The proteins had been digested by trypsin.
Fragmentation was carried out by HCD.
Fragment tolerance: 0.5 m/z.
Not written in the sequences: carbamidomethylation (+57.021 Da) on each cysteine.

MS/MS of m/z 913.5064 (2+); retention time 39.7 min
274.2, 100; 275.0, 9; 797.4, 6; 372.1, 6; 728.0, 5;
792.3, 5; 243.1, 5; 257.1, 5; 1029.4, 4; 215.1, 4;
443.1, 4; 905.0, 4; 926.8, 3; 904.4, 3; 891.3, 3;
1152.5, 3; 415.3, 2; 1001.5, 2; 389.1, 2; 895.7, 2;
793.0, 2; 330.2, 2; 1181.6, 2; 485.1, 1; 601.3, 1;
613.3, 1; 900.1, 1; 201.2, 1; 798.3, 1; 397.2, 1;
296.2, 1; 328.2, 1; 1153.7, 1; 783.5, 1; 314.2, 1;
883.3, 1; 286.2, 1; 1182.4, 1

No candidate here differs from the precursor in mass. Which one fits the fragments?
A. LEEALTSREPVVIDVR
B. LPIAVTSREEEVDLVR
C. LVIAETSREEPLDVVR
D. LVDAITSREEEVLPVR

The answer is A, LEEALTSREPVVIDVR. Totals of matched b and y ions: 13 for A, 3 for B, 4 for C and 4 for D.

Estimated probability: 99%
Peak assignments: 215.1 -> a_2, 243.1 -> b_2, 257.1 -> y_2-NH3, 274.2 -> y_2, 389.1 -> y_3, 415.3 -> a_4, 443.1 -> b_4, 601.3 -> y_5, 728.0 -> y_13++, 792.3 -> y_14++, 797.4 -> y_7, 798.3 -> y_7 M+1, 904.4 -> precursor-H2O++, 1001.5 -> a_9, 1029.4 -> b_9, 1152.5 -> y_10-NH3, 1153.7 -> y_10-NH3 M+1